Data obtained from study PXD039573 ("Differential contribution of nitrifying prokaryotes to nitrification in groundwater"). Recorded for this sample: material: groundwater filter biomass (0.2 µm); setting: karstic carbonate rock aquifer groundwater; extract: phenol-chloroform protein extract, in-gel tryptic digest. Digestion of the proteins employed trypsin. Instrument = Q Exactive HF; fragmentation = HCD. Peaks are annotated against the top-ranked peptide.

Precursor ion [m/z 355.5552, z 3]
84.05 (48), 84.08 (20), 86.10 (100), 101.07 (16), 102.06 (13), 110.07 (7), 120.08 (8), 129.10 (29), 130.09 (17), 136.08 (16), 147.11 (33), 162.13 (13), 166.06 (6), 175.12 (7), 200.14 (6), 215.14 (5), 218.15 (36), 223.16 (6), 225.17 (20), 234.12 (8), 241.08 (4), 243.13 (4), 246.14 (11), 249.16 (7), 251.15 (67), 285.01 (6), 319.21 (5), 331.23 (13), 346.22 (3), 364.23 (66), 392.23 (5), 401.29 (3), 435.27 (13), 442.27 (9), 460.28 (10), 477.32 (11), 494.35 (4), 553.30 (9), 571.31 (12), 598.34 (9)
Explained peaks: y1 +K (147.11); y2 +A (218.15); y3 +L (331.23); y4 +E (460.28); b2 +LH (251.15); b3 +I (364.23); b4 +L (477.32); y1-H2O (129.10); y1-NH3 (130.09); y2-H2O (200.14); y4-H2O (442.27); y5-NH3 (571.31); b3-H2O (346.22); a2 (223.16); EL-CO internal (215.14); EL internal (243.13); Imm-E-H2O (84.05); Imm-K-NH3 (84.08); Imm-L/I (86.10); Imm-Q (101.07); Imm-E (102.06); Imm-H (110.07)
Proposed sequence: LHILQELAK, probability 0.99
Modified residues: none
Matched intensity: 78%
Cleavages seen: 7 of 8
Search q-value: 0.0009
Observed mass: 1063.644 Da
Residues whose order the peaks leave open: L1-H2